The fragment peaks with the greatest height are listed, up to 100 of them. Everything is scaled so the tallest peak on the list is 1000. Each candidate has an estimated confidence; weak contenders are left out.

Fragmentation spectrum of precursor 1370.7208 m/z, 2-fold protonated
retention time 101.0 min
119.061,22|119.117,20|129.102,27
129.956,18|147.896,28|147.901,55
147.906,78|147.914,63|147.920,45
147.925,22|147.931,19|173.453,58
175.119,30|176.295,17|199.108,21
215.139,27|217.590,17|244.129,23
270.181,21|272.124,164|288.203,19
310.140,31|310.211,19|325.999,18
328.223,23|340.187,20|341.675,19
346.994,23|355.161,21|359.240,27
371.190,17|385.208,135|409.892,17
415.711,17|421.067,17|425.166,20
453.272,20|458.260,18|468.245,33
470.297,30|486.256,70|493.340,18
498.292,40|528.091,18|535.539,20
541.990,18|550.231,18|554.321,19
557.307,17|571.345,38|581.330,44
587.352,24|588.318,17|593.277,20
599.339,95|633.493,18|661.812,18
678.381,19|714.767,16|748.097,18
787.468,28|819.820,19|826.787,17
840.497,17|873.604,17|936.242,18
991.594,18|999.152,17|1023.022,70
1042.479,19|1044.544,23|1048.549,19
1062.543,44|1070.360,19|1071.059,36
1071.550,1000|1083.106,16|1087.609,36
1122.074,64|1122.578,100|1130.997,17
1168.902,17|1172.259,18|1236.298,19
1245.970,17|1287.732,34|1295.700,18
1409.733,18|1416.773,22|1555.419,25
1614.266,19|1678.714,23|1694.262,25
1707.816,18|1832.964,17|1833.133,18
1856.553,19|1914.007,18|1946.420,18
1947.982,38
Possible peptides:
- DGVLITPPN[Deamidated]DTSLESITQATVLDLAR 98%
Chemical formula: C118H198N30O44
Monoisotopic mass: 2739.4178 Da
Bond coverage: 14 of 25
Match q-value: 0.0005
Protein: Branched-chain-amino-acid aminotransferase (ilvE, A0AA86DX30)
Location: 203-228
Protein's organism: Sulfurospirillum multivorans
Order not shown by the fragments: D1-V3, D10-L13, S15-I16, T17-A19, T20-V21, L22-D23, L24-A25
Explained peaks: {"y1": 175.119, "internal-TP": 199.108, "internal-IT": 215.139, "a3": 244.129, "internal-GVL": 270.181, "b3": 272.124, "internal-PPN[Deamidated]": 310.140, "internal-LIT-H2O": 310.211, "internal-LIT": 328.223, "y3": 359.240, "b4": 385.208, "internal-PPN[Deamidated]D": 425.166, "a5": 470.297, "b5": 498.292, "a6": 571.345, "b6-H2O": 581.330, "y5": 587.352, "b6": 599.339, "b7-H2O": 678.381, "y7": 787.468, "y8-H2O": 840.497, "y19^2": 1023.022, "y20-H2O^2": 1062.543, "y20^2": 1071.550, "y10": 1087.609, "y21^2": 1122.074, "y21^2 13C": 1122.578, "y12": 1287.732, "y13": 1416.773, "y17": 1832.964, "y18": 1947.982}

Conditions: The study covers Sulfurospirillum multivorans and Sulfurospirillum cavolei NBRC 109482. Experimental condition: material: cells; extract: crude extract, short SDS gel cleanup. For digestion, trypsin was used. Acquired on Orbitrap Fusion with HCD.